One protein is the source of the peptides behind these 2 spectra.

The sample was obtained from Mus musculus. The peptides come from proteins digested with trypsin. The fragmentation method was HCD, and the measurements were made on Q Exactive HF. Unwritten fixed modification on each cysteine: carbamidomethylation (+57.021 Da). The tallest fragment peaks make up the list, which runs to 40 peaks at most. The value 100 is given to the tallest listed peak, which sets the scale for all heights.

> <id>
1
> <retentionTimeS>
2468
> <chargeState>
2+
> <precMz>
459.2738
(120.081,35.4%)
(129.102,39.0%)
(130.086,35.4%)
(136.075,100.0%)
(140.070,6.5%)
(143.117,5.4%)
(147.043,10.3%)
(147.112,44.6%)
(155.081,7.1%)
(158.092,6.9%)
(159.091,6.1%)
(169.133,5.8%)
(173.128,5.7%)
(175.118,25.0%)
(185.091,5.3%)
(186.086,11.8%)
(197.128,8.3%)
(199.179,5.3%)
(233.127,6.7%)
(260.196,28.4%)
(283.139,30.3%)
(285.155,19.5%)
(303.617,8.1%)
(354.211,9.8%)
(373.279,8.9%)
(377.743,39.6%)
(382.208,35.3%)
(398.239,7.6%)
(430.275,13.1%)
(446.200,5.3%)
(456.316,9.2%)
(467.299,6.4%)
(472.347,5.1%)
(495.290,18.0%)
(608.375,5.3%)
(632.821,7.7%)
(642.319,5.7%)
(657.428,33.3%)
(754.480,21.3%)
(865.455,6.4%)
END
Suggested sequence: YPGQVILK
Certainty: 99%
Identified fragments: 136.075 Y immonium | 147.112 y1 | 377.743 y7++ | 129.102 y1-H2O | 130.086 y1-NH3 | 382.208 int. PGQV | 657.428 y6 | 283.139 int. PGQ | 260.196 y2 | 754.480 y7 | 285.155 int. GQV | 495.290 int. PGQVI | 186.086 int. GQ | 373.279 y3 | 398.239 int. GQVI | 155.081 int. PG | 158.092 int. GQ-CO | 233.127 a2 | 446.200 b4 | 608.375 int. PGQVIL | 472.347 y4

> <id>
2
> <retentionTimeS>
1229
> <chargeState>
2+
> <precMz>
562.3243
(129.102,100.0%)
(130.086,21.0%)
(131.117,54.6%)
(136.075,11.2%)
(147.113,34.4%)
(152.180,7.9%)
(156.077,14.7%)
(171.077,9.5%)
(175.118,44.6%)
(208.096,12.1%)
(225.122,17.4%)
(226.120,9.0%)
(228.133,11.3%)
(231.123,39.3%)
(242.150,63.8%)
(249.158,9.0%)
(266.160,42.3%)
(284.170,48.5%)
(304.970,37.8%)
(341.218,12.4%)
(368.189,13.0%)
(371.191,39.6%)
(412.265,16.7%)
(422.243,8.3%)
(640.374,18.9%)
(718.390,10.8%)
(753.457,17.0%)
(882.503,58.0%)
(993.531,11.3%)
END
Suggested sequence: IQELLDKHK
Certainty: 99%
Identified fragments: 129.102 y1-H2O | 242.150 b2 | 882.503 y7 | 284.170 y2 | 266.160 y2-H2O | 371.191 b3 | 147.113 y1 | 130.086 y1-NH3 | 640.374 y5 | 225.122 b2-NH3 | 753.457 y6 | 412.265 y3 | 993.531 y8-NH3

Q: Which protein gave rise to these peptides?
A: Junction-mediating and -regulatory protein (Jmy, Q9QXM1).

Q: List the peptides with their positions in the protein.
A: IQELLDKHK (333-341), YPGQVILK (681-688).

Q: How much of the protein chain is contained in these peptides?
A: Residues covered: 17; residues in the protein: 983; coverage: 2%.